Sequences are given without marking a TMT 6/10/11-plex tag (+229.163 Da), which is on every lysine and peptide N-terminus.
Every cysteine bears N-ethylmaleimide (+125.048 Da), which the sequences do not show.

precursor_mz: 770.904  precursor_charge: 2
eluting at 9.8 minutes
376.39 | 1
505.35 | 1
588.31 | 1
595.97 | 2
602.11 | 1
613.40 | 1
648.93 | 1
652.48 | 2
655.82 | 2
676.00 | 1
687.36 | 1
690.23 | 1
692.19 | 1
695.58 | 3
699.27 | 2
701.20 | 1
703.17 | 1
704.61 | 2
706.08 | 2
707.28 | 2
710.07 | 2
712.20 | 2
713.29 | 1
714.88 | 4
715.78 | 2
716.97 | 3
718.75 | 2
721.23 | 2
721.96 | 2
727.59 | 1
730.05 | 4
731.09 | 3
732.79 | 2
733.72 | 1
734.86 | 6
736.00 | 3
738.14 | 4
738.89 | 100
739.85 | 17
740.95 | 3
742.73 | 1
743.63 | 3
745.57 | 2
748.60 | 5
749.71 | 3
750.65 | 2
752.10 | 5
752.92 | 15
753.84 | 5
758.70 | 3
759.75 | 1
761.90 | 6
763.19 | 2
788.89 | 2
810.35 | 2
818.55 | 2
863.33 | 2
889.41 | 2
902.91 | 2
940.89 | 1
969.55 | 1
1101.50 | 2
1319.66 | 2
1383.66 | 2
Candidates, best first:
#1 AEATESAM[+15.9949]EK (prob. 90%)
PTMs: oxidation on M8
Intensity explained: 3%
Bond coverage: 1 of 9
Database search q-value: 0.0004
Species: Mus musculus
Precursor neutral mass: 1539.793 Da
Residues whose order the peaks leave open: A1-E5, S6-K10
What each peak is: {"810.35": "y(5)", "761.90": "p-H2O++"}

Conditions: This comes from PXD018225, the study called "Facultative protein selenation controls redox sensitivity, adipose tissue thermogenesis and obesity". Taxonomy: Mus musculus. Protease: trypsin. Acquired on LTQ Orbitrap Velos with CID. Low-resolution MS/MS; allow 0.5 m/z on fragment masses.